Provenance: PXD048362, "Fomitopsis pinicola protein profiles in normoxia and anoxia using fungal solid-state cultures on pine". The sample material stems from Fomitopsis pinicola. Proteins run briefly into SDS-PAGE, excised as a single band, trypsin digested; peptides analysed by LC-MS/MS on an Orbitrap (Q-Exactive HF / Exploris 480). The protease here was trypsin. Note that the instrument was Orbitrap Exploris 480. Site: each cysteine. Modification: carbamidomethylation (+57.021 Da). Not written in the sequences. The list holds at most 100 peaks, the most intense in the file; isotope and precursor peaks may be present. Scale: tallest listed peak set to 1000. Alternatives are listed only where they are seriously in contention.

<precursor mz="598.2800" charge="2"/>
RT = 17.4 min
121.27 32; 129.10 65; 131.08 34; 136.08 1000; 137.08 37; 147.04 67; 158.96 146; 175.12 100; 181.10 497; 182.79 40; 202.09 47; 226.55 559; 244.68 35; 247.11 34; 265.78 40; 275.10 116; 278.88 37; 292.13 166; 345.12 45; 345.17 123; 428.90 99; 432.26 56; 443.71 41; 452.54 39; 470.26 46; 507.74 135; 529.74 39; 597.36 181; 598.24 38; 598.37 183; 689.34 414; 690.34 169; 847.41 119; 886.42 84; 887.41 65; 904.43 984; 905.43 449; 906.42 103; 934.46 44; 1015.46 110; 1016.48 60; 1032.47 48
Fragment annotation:
y1 +R 175.12
y4 +AVS 432.26
y6 +PC 689.34
y6²⁺ 345.17
y8 +GT 847.41
y9 +G 904.43
b2 +YQ 292.13
y9-H2O 886.42
y9-H2O²⁺ 443.71
y10-NH3 1015.46
y10-H2O²⁺ 507.74
b2-NH3 275.10
imm Y 136.08
imm Y isotope 137.08
y6 isotope 690.34
y9 isotope 905.43
y9 2nd isotope 906.42
Matches:
#1 YQGGTPCAVSR - almost certain, 99%
Modifications: only the fixed ones
Calculated mass: 1194.5452 Da
Precursor error: +0.2 ppm
Share of listed intensity explained: 63%
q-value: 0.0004